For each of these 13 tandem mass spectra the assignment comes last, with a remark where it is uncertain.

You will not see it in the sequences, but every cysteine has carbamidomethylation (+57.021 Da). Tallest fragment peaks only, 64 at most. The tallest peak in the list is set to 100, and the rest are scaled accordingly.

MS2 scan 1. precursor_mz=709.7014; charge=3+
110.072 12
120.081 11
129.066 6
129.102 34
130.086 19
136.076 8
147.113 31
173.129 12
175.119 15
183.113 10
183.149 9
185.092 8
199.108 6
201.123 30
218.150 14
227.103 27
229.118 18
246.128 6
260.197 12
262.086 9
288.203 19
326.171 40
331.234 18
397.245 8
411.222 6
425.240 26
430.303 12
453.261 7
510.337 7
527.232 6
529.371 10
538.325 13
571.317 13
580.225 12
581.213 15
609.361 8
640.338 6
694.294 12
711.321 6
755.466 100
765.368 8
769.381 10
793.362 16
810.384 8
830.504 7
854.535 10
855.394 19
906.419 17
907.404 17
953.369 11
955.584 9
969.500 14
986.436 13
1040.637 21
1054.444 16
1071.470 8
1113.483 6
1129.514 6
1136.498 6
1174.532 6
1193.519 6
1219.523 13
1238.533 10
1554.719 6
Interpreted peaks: 755.466: y7+, 326.171: internal-VPE, 129.102: y1-H2O+, 147.113: y1+, 201.123: y2-NH3+, 227.103: internal-PE, 425.240: internal-VPEV, 130.086: y1-NH3+, 229.118: internal-EV, 331.234: y3+, 906.419: b8-H2O+, 907.404: b8-NH3+, 793.362: b7-NH3+, 1054.444: b9-NH3+, 581.213: b5-NH3+, 218.150: y2+, 538.325: internal-PEVVL, 110.072: immonium H, 430.303: y4+, 580.225: b5-H2O+, 694.294: b6-NH3+, 529.371: y5+, 854.535: y8+, 955.584: y9+, 262.086: internal-NM[+15.9949], 609.361: internal-PEVVLA, 1071.470: b9+, 810.384: b7+, 199.108: internal-PE-CO, 527.232: b9-H2O++, 711.321: b6+
Proposed sequence: QW[+31.9898]GGHLVNM[+15.9949]TTVPEVVLAK (high)
Theoretical neutral mass: 2126.0830 Da

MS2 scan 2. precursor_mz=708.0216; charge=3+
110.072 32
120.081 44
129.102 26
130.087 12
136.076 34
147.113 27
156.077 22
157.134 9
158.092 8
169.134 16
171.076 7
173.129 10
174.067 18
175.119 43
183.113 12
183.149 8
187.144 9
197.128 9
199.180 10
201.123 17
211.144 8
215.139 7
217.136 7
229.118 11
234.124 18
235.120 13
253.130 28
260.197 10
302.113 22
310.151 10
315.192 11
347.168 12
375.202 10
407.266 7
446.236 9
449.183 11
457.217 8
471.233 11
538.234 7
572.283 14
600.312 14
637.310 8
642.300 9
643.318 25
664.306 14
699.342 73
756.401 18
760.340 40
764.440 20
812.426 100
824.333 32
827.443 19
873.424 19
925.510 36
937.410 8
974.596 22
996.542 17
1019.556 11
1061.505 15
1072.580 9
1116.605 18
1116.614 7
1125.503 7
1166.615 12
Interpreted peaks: 812.426: b7+, 699.342: b6+, 175.119: y1+, 760.340: y7-CH4SO+, 925.510: b8+, 824.333: y7+, 873.424: y8-CH4SO+, 996.542: b9+, 1061.505: y10-CH4SO+, 600.312: y6-CH4SO+, 664.306: y6+, 1166.615: b11-H2O+, 347.168: y3+, 471.233: b4+, 446.236: y4+, 158.092: y1-NH3+, 1125.503: y10+
Proposed sequence: RAQDLDLLASTLCAM[+15.9949]VGDR selected as M+1 (very high)
Theoretical neutral mass: 2120.0354 Da

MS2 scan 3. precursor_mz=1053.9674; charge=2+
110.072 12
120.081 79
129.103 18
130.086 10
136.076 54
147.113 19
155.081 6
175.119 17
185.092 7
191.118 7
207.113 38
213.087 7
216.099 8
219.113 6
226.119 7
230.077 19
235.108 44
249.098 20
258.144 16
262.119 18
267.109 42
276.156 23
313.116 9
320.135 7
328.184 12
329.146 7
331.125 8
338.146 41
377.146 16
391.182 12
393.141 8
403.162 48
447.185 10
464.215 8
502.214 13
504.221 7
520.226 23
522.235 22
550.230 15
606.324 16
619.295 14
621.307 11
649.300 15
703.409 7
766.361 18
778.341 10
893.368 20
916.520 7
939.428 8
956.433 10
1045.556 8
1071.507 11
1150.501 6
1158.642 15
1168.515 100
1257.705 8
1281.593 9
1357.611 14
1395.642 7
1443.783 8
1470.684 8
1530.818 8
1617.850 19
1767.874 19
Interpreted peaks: 1168.515: y9+, 120.081: immonium F, 136.076: immonium Y, 403.162: internal-PDW[+3.9949], 235.108: b2+, 338.146: internal-W[+3.9949]F, 207.113: a2+, 276.156: y2+, 520.226: y4+, 230.077: internal-ND, 147.113: y1+, 766.361: y6+, 129.103: y1-H2O+, 262.119: internal-FN, 377.146: internal-FND, 258.144: y2-H2O+, 649.300: internal-PDW[+3.9949]FV, 550.230: internal-PDW[+3.9949]F, 619.295: y5+, 502.214: y4-H2O+, 391.182: y3+, 778.341: internal-PDW[+3.9949]FVE, 130.086: y1-NH3+, 956.433: y7+, 313.116: internal-NDT-H2O, 1281.593: y10+, 216.099: internal-TN, 331.125: internal-NDT, 939.428: b8+, 185.092: internal-PD-CO, 1395.642: y11+, 213.087: internal-PD, 191.118: internal-AF-CO, 1150.501: y9-H2O+, 219.113: internal-AF
Proposed sequence: YAFNDTNLPDW[+3.9949]FVEDEK (high)
Theoretical neutral mass: 2105.9218 Da

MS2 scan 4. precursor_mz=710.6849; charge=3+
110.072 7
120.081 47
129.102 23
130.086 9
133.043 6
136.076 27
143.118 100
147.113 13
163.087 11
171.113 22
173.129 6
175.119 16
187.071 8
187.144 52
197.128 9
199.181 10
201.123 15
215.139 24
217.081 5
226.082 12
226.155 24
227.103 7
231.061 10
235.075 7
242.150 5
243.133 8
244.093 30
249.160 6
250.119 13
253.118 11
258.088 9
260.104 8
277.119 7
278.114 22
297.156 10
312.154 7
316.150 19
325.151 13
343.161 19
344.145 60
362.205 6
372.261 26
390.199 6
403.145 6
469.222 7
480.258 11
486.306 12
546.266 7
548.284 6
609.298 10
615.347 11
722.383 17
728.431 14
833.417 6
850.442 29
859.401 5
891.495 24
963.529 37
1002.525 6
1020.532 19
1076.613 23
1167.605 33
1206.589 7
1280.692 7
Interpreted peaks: 143.118: a2+, 120.081: immonium F, 1167.605: y9+, 136.076: immonium Y, 372.261: y3+, 891.495: y7+, 129.102: y1-H2O+, 171.113: b2+, 1020.532: y8+, 728.431: y6+, 147.113: y1+, 486.306: y4+, 615.347: y5+, 130.086: y1-NH3+, 1280.692: y10+, 1002.525: y8-H2O+, 403.145: internal-GEDT, 390.199: internal-LFE, 362.205: internal-TLF
Proposed sequence: GISW[+3.9949]GEDTLFEYLENPKK (moderate)

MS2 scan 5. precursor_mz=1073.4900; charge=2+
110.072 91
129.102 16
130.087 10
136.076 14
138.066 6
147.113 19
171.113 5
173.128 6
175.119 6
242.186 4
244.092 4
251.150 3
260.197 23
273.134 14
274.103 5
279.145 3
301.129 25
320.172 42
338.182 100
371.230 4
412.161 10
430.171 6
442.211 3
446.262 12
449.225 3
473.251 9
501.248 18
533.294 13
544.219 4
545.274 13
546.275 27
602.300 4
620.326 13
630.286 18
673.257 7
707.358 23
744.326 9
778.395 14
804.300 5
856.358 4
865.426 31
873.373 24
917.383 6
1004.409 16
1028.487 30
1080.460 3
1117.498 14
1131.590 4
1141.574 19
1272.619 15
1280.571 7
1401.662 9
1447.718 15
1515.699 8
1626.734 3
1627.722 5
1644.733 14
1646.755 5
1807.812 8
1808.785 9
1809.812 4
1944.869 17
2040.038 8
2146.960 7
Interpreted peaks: 338.182: b3+, 110.072: immonium H, 320.172: b3-H2O+, 865.426: y9+, 1028.487: y10+, 301.129: internal-HY, 873.373: b7+, 707.358: y7+, 260.197: y2+, 1141.574: y11+, 147.113: y1+, 630.286: b5+, 501.248: b4+, 1944.869: y17+, 129.102: y1-H2O+, 1004.409: b8+, 1272.619: y12+, 1644.733: y15+, 1117.498: b9+, 136.076: immonium Y, 273.134: internal-HY-CO, 778.395: y8+, 533.294: y5+, 620.326: y6+, 446.262: y4+, 130.087: y1-NH3+, 412.161: internal-HYE-H2O, 1401.662: y13+, 473.251: a4+, 744.326: b6+, 1807.812: y16+, 1515.699: y14+, 1280.571: b10+, 173.128: a2+, 430.171: internal-HYE, 274.103: internal-SGE, 1627.722: y15-NH3+, 602.300: a5+, 244.092: internal-EN, 371.230: y3-H2O+, 856.358: b7-NH3+, 544.219: internal-HYEN, 242.186: y2-H2O+, 251.150: internal-LH, 1626.734: y15-H2O+
Proposed sequence: SLHYENEMLYSASSSGELK selected as M+1 (high)
Theoretical neutral mass: 2143.9732 Da

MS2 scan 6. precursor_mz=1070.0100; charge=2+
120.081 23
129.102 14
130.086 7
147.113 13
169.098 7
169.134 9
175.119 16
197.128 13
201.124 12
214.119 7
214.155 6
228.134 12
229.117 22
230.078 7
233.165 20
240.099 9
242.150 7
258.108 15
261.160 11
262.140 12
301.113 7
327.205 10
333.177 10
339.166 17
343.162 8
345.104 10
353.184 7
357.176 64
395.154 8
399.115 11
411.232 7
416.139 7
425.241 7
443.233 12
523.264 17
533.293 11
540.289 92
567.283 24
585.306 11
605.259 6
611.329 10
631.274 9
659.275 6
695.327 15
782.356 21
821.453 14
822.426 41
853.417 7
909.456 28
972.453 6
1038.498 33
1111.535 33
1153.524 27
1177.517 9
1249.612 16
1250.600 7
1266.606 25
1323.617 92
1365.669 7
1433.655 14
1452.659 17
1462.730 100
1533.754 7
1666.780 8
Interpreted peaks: 1462.730: y14+, 540.289: y5+, 822.426: y8+, 1038.498: y10+, 909.456: y9+, 1153.524: y11+, 1266.606: y12+, 120.081: immonium F, 229.117: internal-LD, 233.165: a2+, 523.264: y5-NH3+, 175.119: y1+, 197.128: internal-PV, 201.124: internal-LD-CO, 443.233: y4+, 261.160: b2+, 611.329: y6+, 345.104: internal-DND, 169.134: internal-PV-CO, 343.162: internal-LDN, 1533.754: y15+, 425.241: internal-PVLD, 1365.669: y13+, 169.098: internal-AP, 230.078: internal-DN, 416.139: internal-DNDA, 301.113: internal-NDA, 605.259: b5+, 659.275: b6-NH3+
Proposed sequence: FLDNDAPVLDESPNAPPGNR selected as M+1 (very high)
Theoretical neutral mass: 2137.0076 Da

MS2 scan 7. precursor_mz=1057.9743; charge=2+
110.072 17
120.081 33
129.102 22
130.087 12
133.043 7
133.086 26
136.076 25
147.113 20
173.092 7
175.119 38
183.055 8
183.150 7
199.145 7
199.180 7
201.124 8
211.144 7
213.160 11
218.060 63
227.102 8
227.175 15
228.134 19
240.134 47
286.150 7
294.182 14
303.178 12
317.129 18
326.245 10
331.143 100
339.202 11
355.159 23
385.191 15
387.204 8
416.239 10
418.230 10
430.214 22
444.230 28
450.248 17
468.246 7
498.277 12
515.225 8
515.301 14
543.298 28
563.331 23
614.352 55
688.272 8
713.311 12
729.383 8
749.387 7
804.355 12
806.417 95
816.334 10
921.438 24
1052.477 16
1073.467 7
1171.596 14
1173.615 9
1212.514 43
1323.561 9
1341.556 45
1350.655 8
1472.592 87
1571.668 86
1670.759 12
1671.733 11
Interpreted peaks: 331.143: b3+, 806.417: y7+, 1472.592: y12+, 1571.668: y13+, 218.060: b2+, 1341.556: y11+, 1212.514: y10+, 175.119: y1+, 120.081: immonium F, 543.298: b5+, 444.230: b4+, 921.438: y8+, 563.331: y4+, 450.248: y3+, 1052.477: y9+, 227.175: internal-LL, 515.301: a5+, 303.178: y2+, 213.160: internal-LV, 326.245: internal-LLV, 416.239: a4+, 387.204: internal-CLL, 133.043: immonium C(cam), 199.180: internal-LL-CO, 199.145: internal-VV, 286.150: y2-NH3+
Proposed sequence: GCLLVVMECMDGGELFQR selected as M+1 (high)
Theoretical neutral mass: 2112.9465 Da

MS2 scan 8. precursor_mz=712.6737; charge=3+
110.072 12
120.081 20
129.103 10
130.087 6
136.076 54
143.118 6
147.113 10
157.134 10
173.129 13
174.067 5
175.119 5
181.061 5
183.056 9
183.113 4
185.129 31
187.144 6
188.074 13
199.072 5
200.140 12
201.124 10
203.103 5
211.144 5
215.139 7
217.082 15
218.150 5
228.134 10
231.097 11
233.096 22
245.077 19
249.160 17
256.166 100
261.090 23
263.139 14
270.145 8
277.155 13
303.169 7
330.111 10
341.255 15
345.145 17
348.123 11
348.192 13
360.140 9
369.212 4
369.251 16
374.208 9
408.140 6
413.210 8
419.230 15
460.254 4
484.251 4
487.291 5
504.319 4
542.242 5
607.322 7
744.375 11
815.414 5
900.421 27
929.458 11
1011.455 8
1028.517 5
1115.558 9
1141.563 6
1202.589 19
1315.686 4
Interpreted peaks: 261.090: b2+, 233.096: a2+, 120.081: immonium F, 1202.589: y11+, 200.140: y2-H2O+, 110.072: immonium H, 348.123: b3+, 929.458: y8+, 744.375: y6+, 129.103: y1-H2O+, 147.113: y1+, 201.124: y2-NH3+, 330.111: b3-H2O+, 1115.558: y10+, 360.140: internal-TEE, 607.322: y5+, 130.087: y1-NH3+, 815.414: y7+, 1028.517: y9+, 218.150: y2+, 460.254: y4+, 1315.686: y12+
Proposed sequence: MESLTEELSSVNAHFNQAK selected as M+1 (very high)
Theoretical neutral mass: 2134.0001 Da

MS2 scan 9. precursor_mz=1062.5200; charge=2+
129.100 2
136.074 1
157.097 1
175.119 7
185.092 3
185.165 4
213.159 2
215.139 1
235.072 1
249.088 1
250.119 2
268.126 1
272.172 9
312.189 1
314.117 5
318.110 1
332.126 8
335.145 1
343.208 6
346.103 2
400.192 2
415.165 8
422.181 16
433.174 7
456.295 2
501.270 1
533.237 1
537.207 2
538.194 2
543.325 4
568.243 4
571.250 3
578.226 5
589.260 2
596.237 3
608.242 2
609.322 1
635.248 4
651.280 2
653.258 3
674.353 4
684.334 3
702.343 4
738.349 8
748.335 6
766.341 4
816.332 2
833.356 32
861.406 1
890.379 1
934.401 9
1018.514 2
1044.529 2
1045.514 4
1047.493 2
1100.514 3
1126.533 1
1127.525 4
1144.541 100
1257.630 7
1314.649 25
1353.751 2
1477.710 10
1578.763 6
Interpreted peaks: 1144.541: y10+, 833.356: y7+, 1314.649: y12+, 422.181: y3+, 1477.710: y13+, 934.401: y8+, 332.126: internal-PSM[+15.9949], 175.119: y1+, 433.174: internal-PSM[+15.9949]T, 1257.630: y11+, 1578.763: y14+, 314.117: internal-PSM[+15.9949]-H2O, 185.165: a2+, 1127.525: y10-NH3+, 653.258: internal-PSM[+15.9949]TYG, 596.237: internal-PSM[+15.9949]TY, 185.092: internal-PS, 1047.493: y9+, 608.242: y5+, 816.332: y7-NH3+, 537.207: y4+, 213.159: b2+, 215.139: internal-LT, 157.097: internal-PS-CO, 1126.533: y10-H2O+, 136.074: immonium Y, 312.189: internal-PLT, 235.072: internal-SM[+15.9949], 335.145: y2+, 249.088: internal-M[+15.9949]T
Proposed sequence: LVPSM[+15.9949]TYGLPLTPQADSCR selected as M+2 (high)
Theoretical neutral mass: 2121.0235 Da

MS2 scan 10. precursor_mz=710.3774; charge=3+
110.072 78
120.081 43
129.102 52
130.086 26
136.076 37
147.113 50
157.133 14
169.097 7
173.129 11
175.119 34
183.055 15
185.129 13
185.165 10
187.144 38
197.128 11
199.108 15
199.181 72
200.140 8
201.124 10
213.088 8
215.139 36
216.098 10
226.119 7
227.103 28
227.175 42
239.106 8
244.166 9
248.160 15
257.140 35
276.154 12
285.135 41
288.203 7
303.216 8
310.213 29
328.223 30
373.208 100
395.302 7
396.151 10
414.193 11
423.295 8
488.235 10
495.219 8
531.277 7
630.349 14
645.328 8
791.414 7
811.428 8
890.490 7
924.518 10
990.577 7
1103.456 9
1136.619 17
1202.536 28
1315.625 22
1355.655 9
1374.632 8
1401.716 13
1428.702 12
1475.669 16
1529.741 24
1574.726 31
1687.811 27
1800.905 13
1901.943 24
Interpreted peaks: 373.208: y3+, 199.181: a2+, 129.102: y1-H2O+, 147.113: y1+, 227.175: b2+, 1574.726: y15+, 328.223: b3+, 310.213: b3-H2O+, 1687.811: y16+, 130.086: y1-NH3+, 1901.943: y18+, 1475.669: y14+, 1800.905: y17+, 276.154: y2+, 488.235: y4+, 423.295: b4-H2O+
Proposed sequence: LLTLIVTGARDDESGVDPEK selected as M+1 (very high)
Theoretical neutral mass: 2127.1059 Da

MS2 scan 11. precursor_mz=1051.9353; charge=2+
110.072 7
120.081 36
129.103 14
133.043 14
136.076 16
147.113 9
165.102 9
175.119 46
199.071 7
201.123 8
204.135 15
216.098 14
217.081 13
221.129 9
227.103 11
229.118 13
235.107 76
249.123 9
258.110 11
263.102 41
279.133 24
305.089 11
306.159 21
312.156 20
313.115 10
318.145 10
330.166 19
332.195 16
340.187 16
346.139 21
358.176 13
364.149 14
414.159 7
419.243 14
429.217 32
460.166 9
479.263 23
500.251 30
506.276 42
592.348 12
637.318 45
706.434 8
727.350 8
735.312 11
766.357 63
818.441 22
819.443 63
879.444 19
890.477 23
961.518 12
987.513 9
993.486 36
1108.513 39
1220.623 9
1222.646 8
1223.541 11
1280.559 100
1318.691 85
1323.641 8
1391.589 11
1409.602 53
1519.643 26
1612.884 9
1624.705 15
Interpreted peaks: 1280.559: y11+, 235.107: a2+, 766.357: y6+, 1409.602: y12+, 175.119: y1+, 637.318: y5+, 506.276: y4+, 263.102: b2+, 1108.513: y9+, 993.486: y8+, 120.081: immonium F, 1519.643: y13-H2O+, 346.139: b3-H2O+, 306.159: y2+, 879.444: y7+, 1624.705: y14+, 364.149: b3+, 419.243: y3+, 216.098: internal-SQ, 217.081: internal-TN[+0.9840], 1223.541: y10+, 258.110: internal-QE, 1391.589: y12-H2O+, 460.166: internal-N[+0.9840]SQE, 221.129: internal-FT-CO, 249.123: internal-FT, 201.123: internal-SL, 199.071: internal-TN[+0.9840]-H2O
Proposed sequence: DFTN[+0.9840]SQEGDDNIEMSLMR (very high)
Theoretical neutral mass: 2101.8569 Da

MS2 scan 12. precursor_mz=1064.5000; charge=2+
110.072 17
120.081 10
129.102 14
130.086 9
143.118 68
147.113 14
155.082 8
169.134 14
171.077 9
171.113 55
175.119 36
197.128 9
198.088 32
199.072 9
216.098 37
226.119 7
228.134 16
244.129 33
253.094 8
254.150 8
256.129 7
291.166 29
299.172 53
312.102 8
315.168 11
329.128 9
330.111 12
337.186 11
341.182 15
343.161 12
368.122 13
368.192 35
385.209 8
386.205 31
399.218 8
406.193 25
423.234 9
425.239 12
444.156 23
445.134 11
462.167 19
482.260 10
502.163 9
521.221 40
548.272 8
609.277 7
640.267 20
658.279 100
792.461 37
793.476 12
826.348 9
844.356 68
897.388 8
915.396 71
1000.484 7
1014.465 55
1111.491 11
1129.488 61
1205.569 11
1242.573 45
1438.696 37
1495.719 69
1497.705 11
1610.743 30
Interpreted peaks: 658.279: y6+, 915.396: y8+, 1495.719: y14+, 143.118: a2+, 844.356: y7+, 1129.488: y10+, 1014.465: y9+, 171.113: b2+, 299.172: b3+, 1242.573: y11+, 521.221: y5+, 1438.696: y13+, 216.098: internal-QS, 368.192: b4-H2O+, 198.088: internal-QS-H2O, 386.205: b4+, 1610.743: y15+, 291.166: y3+, 406.193: y4+, 640.267: y6-H2O+, 462.167: internal-QSMD, 110.072: immonium H, 228.134: internal-VQ, 129.102: y1-H2O+, 169.134: internal-PV-CO, 147.113: y1+, 368.122: internal-HDD, 425.239: internal-PVLD, 315.168: internal-VQS, 826.348: y7-H2O+, 130.086: y1-NH3+, 197.128: internal-PV, 897.388: y8-H2O+, 254.150: internal-GPV, 399.218: internal-LDVA, 253.094: internal-HD, 155.082: internal-GP
Proposed sequence: AVQSMDGPVLDVAWHDDGSK selected as M+1 (very high)
Theoretical neutral mass: 2125.9739 Da

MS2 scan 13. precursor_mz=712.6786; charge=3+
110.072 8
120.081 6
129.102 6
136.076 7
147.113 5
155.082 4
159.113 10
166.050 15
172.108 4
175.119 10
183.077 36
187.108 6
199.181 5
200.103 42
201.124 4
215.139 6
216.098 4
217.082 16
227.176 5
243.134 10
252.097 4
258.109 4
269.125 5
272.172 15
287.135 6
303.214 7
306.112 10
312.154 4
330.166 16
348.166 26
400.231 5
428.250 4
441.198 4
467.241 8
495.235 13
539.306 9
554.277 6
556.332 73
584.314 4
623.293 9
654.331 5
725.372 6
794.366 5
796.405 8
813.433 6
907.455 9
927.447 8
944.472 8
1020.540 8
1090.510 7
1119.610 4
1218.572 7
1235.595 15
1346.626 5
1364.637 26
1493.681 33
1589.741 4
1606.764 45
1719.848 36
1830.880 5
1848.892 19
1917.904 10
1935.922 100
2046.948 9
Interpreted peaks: 1935.922: y16+, 556.332: y4+, 1606.764: y13+, 200.103: b2+, 183.077: b2-NH3+, 1719.848: y14+, 1493.681: y12+, 1364.637: y11+, 1848.892: y15+, 330.166: internal-SEL, 217.082: internal-SE, 1235.595: y10+, 272.172: y2+, 175.119: y1+, 1917.904: y16-H2O+, 243.134: internal-EL, 539.306: y4-NH3+, 2046.948: y17-NH3+, 796.405: y7-NH3+, 927.447: y8-NH3+, 944.472: y8+, 1218.572: y10-NH3+, 1090.510: y9-NH3+, 136.076: immonium Y, 554.277: y9++, 287.135: b3+, 215.139: internal-EL-CO, 725.372: y6-NH3+, 813.433: y7+, 199.181: internal-LL-CO, 1830.880: y15-H2O+, 1346.626: y11-H2O+, 269.125: b3-H2O+, 227.176: internal-LL, 654.331: y5-NH3+, 1589.741: y13-NH3+, 216.098: internal-QS, 258.109: internal-EQ, 172.108: a2+, 312.154: internal-SEL-H2O
Proposed sequence: AQSELLEEQYMAADQRPR selected as M+1 (very high)
Theoretical neutral mass: 2134.0113 Da

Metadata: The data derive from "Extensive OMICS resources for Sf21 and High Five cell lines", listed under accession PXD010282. Species in the dataset: Spodoptera frugiperda and Trichoplusia ni. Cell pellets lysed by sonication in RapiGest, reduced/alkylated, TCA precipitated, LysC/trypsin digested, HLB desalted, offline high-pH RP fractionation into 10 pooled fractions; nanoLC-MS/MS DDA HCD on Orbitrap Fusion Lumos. Proteolytic enzyme: trypsin. Processing: isotope clusters collapsed and converted to charge 1; other peaks left as measured.